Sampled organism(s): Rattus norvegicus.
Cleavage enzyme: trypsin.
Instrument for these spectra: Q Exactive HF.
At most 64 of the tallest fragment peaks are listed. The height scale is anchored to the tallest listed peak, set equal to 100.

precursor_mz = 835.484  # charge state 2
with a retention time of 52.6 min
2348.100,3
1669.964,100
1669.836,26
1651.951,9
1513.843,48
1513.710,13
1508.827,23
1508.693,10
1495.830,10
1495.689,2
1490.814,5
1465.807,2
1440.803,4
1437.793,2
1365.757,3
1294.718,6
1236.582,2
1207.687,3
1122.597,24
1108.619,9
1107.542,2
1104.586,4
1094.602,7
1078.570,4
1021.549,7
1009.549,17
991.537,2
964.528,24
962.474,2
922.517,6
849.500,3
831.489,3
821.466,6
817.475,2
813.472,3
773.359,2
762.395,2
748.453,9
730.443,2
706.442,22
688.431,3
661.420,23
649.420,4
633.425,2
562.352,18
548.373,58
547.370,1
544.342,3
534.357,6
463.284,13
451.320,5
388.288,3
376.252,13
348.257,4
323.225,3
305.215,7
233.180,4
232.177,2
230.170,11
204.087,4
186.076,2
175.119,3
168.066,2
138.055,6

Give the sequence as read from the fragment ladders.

The 2+ precursor ion, m/z 835.484, has neutral mass 1668.953 Da.

y series from the C-terminal end, starting value H2O + H+ (19.018):
y1 451.320: +432.302 = K(+304.21)
y2 548.373: +97.053 = P
y3 649.420: +101.047 = T
y4 706.442: +57.022 = G
y5 821.466: +115.024 = D
y6 922.517: +101.051 = T
y7 1009.549: +87.032 = S
y8 1108.619: +99.070 = V
y9 1207.687: +99.068 = V
y10 1294.718: +87.031 = S
End of the y ladder to MH+: 375.24 = A with the terminal +304.21

b ions: N-terminus first, starting mass one proton (1.007):
b1 376.252: +375.245 = A with the terminal +304.21
b2 463.284: +87.032 = S
b3 562.352: +99.068 = V
b4 661.420: +99.068 = V
b5 748.453: +87.033 = S
b6 849.500: +101.047 = T
b7 964.528: +115.028 = D
b8 1021.549: +57.021 = G
b9 1122.597: +101.048 = T
The last b ion falls 529.35 short of MH+ minus water, which corresponds to a gap that fits K(+304.21) + P (order open)

(tmtpro)-ASVVSTDGTPK(tmtpro), calculated mass 1668.954 Da, is the peptide that was matched.

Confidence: 99%
What each peak is: 305.215 whole tag, 348.257 a1, 376.252 b1, 451.320 y1, 463.284 b2, 534.357 a3, 544.342 b3-18, 548.373 y2, 562.352 b3, 633.425 a4, 649.420 y3, 661.420 b4, 688.431 y4-18, 706.442 y4, 730.443 b5-18, 748.453 b5, 821.466 y5, 831.489 b6-18, 849.500 b6, 922.517 y6, 964.528 b7, 991.537 y7-18, 1009.549 y7, 1021.549 b8, 1094.602 a9, 1104.586 b9-18, 1108.619 y8, 1122.597 b9, 1207.687 y9, 1294.718 y10, 1669.964 parent